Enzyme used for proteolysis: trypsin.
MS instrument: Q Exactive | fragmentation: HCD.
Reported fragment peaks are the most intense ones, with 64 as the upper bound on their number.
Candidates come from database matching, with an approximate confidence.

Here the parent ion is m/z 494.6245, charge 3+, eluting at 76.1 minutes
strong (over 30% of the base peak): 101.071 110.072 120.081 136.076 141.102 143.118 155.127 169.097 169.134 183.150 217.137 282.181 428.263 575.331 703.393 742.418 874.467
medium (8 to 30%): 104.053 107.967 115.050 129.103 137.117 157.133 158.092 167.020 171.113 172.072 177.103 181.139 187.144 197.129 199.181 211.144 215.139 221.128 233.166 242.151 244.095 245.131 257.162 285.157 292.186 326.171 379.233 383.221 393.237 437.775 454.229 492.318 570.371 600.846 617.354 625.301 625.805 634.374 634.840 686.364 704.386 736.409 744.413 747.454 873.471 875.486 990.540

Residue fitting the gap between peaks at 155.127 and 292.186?
Subtraction gives 137.059, which matches the residue mass of histidine (H) (137.059).

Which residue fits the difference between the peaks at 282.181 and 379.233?
Observed difference: 97.052. Matching residue: proline (P). Residue mass: 97.053.

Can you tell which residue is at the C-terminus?
K (lysine).

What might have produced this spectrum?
{"PALPLDQLQITHK(+8)": 0.99}

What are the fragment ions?
101.071: Q immonium | 110.072: H immonium | 137.117: y1-H2O | 141.102: a2 | 155.127: y1 | 169.097: b2 | 282.181: b3 | 292.186: y2 | 379.233: b4 | 393.237: y3 | 492.318: b5 | 600.846: y10(2+) | 617.354: y5-NH3 | 634.374: y5 | 747.454: y6 | 990.540: y8